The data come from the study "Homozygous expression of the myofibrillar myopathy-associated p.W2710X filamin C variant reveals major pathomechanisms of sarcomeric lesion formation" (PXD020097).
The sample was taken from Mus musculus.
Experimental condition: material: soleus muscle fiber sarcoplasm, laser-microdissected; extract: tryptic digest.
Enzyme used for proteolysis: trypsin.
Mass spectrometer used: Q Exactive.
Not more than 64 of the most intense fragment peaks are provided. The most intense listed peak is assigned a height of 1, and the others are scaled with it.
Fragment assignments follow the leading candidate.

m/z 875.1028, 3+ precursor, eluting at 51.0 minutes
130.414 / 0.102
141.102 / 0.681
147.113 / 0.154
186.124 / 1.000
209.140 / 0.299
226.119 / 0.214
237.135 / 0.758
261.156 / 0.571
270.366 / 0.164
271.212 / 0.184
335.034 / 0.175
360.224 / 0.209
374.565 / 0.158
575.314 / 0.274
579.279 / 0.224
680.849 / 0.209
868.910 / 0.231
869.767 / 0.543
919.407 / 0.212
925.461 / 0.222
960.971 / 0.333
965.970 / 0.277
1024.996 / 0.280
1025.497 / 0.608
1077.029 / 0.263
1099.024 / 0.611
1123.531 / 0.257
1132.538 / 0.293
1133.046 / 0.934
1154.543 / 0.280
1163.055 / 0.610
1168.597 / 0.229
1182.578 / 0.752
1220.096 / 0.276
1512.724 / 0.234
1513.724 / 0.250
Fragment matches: 147.113 -> y_1 +K | 261.156 -> y_2 +N | 360.224 -> y_3 +V | 575.314 -> y_5 +SQ | 965.970 -> y_17(2+) | 1099.024 -> y_19(2+) +HE | 1163.055 -> y_20(2+) +Q | 186.124 -> b_1 +(cam)-K | 1024.996 -> b_17(2+) | 1132.538 -> b_19(2+) +SQ | 1154.543 -> y_20-NH3(2+) | 141.102 -> b_2-H2O(2+) | 1123.531 -> b_19-H2O(2+) | 271.212 -> a_2 | 1025.497 -> b_17(2+) 13C
Matches:
#1 (cam)-KIQHELEEAEERADIAESQVNK (confidence 15%)
#2 (cam)-KLQHELEEAEERADIAESQVNK (confidence 15%)
#3 K(cam)IQHELEEAEERADIAESQVNK (confidence 10%)